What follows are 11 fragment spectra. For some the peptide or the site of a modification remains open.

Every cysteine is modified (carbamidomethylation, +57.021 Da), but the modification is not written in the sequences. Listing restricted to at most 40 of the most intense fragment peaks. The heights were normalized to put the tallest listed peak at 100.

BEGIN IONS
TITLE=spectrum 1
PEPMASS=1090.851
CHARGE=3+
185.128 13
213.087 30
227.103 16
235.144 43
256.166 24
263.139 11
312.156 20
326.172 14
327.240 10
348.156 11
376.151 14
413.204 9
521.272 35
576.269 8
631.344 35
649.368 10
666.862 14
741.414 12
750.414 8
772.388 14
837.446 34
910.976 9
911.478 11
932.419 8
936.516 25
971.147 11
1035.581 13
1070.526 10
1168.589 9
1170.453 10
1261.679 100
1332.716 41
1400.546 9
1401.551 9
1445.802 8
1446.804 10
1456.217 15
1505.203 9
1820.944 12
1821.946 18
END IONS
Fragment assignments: nothing assigned
Best hit: not identified

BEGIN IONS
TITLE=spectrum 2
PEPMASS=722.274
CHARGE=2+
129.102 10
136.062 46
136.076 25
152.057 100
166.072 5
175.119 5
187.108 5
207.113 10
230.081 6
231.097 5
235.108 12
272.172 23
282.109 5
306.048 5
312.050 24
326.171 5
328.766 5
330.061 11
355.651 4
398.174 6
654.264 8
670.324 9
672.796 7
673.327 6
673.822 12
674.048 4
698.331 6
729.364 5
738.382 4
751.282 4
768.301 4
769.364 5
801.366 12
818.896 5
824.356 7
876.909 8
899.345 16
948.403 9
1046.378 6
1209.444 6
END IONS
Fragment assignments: 136.076: Imm-Y | 175.119: y1 | 207.113: a2 | 235.108: b2 | 272.172: y2 | 398.174: b3 | 654.264: y5 | 670.324: y6-H3PO4 | 751.282: y6-NH3 | 768.301: y6 | 801.366: y7-H3PO4 | 899.345: y7 | 948.403: y8-H3PO4 | 1046.378: y8 | 1209.444: y9
Best hit: YAYM[Oxidation]MNSQS[Phospho]PR
Confidence in the match: 85%
Also possible: YAYM[Oxidation]MNS[Phospho]QSPR [15%]
The peaks do not settle the modification site.

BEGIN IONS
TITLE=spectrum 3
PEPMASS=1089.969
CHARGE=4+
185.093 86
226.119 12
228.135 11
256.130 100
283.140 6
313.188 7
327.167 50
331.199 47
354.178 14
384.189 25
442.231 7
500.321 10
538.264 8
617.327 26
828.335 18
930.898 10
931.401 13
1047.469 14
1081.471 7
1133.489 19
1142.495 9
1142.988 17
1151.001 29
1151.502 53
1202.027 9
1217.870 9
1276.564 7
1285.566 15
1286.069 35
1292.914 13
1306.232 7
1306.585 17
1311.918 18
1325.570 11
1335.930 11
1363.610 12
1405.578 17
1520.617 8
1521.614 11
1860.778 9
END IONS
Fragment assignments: nothing assigned
Best hit: unknown

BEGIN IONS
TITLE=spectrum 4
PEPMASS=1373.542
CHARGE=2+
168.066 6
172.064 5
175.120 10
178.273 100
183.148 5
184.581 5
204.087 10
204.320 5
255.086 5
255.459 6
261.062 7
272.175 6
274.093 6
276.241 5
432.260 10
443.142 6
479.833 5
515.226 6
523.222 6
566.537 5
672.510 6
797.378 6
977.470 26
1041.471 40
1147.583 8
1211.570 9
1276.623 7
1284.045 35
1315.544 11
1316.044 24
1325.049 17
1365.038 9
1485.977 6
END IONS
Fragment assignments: nothing assigned
Best hit: unknown

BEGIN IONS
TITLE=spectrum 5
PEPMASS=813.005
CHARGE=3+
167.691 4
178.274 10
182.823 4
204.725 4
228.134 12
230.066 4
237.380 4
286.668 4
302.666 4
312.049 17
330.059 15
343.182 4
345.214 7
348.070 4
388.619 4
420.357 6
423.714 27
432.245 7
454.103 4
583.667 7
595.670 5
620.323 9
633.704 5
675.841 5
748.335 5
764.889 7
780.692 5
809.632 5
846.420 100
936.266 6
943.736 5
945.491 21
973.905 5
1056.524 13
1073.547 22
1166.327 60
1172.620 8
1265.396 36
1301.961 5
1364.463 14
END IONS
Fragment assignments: nothing assigned
Best hit: no confident match

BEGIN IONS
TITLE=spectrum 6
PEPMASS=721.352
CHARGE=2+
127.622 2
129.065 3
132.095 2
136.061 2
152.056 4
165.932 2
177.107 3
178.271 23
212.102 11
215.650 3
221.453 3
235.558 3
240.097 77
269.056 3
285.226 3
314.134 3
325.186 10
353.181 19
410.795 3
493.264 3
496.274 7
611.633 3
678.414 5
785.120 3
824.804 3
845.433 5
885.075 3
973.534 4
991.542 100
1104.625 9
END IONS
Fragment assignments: nothing assigned
Best hit: unknown

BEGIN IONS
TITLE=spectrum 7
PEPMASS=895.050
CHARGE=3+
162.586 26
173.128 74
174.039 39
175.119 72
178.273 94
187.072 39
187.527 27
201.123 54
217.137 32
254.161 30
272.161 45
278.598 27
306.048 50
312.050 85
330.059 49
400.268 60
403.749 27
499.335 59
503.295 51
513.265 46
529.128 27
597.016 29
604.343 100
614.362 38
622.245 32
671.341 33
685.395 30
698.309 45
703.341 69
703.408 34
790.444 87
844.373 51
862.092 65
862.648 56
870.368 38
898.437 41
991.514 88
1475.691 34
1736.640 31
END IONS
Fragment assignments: nothing assigned
Best hit: not identified

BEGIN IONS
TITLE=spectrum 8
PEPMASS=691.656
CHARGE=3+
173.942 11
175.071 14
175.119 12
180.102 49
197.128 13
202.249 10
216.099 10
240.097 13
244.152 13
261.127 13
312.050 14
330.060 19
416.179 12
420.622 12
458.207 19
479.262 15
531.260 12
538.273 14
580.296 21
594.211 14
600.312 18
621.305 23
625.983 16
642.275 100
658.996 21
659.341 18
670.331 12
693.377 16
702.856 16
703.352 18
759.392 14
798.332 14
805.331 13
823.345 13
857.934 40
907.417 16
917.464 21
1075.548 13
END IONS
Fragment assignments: nothing assigned
Best hit: unassigned

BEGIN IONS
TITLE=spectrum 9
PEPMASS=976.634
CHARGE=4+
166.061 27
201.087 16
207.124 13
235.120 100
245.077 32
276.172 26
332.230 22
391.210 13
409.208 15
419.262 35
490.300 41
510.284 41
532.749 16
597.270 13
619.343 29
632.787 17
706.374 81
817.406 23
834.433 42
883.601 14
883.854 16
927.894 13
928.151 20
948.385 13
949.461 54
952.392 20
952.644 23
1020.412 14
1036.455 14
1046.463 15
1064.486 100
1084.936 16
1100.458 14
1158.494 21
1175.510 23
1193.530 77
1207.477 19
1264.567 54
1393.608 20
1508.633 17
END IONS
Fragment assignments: 201.087: internal-EA | 207.124: internal-PH-CO | 235.120: internal-PH | 245.077: internal-ED | 276.172: b2 | 332.230: y3 | 409.208: y8-NH3^2+ | 419.262: y4 | 490.300: y5 | 510.284: b4 | 532.749: y10^2+ | 597.270: y11^2+ | 619.343: y6 | 632.787: y12^2+ | 706.374: y7 | 817.406: y8-NH3 | 834.433: y8 | 948.385: y17^2+ | 949.461: y9 | 1020.412: b17-H3PO4^2+ | 1064.486: y10 | 1084.936: b18-H3PO4^2+ | 1175.510: y11-H2O | 1193.530: y11 | 1264.567: y12 | 1393.608: y13 | 1508.633: y14
Best hit: FKPHPSNM[Oxidation]M[Oxidation]S[Phospho]KLS[Phospho]SEDEEEDEAEDDQSEASGKK
Confidence in the match: 20%
Also possible: FKPHPSNM[Oxidation]M[Oxidation]SKLS[Phospho]S[Phospho]EDEEEDEAEDDQSEASGKK [20%]; FKPHPSNM[Oxidation]M[Oxidation]S[Phospho]KLSS[Phospho]EDEEEDEAEDDQSEASGKK [20%]; FKPHPS[Phospho]NM[Oxidation]M[Oxidation]SKLS[Phospho]SEDEEEDEAEDDQSEASGKK [15%]; another sequence or form [25%]
The peaks do not settle the modification site.

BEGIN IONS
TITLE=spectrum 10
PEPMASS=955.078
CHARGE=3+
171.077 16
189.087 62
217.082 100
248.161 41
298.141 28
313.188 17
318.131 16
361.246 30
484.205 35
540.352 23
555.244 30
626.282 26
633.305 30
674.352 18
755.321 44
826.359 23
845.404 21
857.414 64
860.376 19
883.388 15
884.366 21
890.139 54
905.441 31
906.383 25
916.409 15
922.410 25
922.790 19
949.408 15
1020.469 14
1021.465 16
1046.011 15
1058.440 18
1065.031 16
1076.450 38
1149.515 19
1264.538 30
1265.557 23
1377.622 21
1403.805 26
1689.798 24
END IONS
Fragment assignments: nothing assigned
Best hit: no reliable match

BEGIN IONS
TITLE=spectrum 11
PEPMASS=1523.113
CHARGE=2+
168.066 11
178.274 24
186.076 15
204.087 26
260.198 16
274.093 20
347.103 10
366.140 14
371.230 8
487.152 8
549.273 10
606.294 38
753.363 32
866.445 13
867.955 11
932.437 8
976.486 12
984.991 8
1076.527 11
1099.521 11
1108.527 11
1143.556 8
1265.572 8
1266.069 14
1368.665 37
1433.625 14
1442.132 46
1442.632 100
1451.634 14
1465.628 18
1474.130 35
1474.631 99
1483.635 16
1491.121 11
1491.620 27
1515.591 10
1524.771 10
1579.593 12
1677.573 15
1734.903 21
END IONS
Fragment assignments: 260.198: y2 | 347.103: internal-GCE | 371.230: y3-H2O | 487.152: b4-H3PO4 | 549.273: y4 | 606.294: y5 | 753.363: y6 | 866.445: y7 | 867.955: y14^2+ | 976.486: y16-NH3^2+ | 984.991: y16^2+ | 1099.521: y18-NH3^2+ | 1143.556: y9 | 1265.572: y21-H3PO4^2+ | 1266.069: y21-H3PO4^2+ iso1 | 1368.665: y11 | 1474.130: precursor-H3PO4^2+ | 1474.631: precursor-H3PO4^2+ iso1 | 1491.121: precursor-CH4SO^2+ | 1491.620: precursor-CH4SO^2+ iso1 | 1524.771: y12 | 1579.593: b13-H3PO4 | 1677.573: b13 | 1734.903: y14
Best hit: [Acetyl]-MEDS[Phospho]MDMDM[Oxidation]SPLRPQNYLFGCELK
Confidence in the match: 60%
Also possible: [Acetyl]-MEDS[Phospho]MDM[Oxidation]DMSPLRPQNYLFGCELK [15%]; [Acetyl]-MEDSMDMDM[Oxidation]S[Phospho]PLRPQNYLFGCELK [15%]; [Acetyl]-MEDS[Phospho]M[Oxidation]DMDMSPLRPQNYLFGCELK [10%]
The peaks do not settle the modification site.

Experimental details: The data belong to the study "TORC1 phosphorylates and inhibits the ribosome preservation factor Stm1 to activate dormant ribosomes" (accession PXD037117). Organisms in this study: Saccharomyces cerevisiae and Homo sapiens. Recorded on Orbitrap Fusion Lumos.